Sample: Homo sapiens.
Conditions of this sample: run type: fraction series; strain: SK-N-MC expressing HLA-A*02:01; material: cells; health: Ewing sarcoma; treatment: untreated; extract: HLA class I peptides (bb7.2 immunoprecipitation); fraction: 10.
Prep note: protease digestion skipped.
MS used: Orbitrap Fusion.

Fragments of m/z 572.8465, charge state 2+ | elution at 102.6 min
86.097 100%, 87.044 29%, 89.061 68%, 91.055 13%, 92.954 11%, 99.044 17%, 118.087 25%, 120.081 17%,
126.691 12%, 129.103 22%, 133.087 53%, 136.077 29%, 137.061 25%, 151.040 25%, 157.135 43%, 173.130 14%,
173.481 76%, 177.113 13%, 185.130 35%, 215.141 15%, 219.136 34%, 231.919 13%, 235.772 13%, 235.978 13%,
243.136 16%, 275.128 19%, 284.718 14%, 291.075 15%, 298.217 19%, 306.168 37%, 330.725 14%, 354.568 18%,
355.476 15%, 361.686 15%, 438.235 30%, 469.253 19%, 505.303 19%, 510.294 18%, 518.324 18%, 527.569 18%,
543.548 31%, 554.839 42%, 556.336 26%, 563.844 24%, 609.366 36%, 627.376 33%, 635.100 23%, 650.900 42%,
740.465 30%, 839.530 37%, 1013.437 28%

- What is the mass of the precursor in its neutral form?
  Computed: 1143.678 Da. Method: (m/z − 1.00728) × 2.

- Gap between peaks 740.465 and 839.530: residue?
  A residue mass of 99.068, that of valine (V), matches the observed gap of 99.065.

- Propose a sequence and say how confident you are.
  1. ALLETVIVSTV - almost certain, 99%

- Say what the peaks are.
  86.097,imm. L/I
118.087,y1
157.135,a2
185.130,b2
219.136,y2
298.217,b3
306.168,y3
510.294,b5-H2O
518.324,y5
563.844,prec-H2O++
609.366,b6-H2O
627.376,b6
740.465,b7
839.530,b8

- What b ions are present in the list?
  b2, b3, b6, b7 and b8.

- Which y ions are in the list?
  y1, y2, y3 and y5.

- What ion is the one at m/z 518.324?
  What appears at m/z 518.324 is y5, namely the last 5 residues (IVSTV), charge 1+.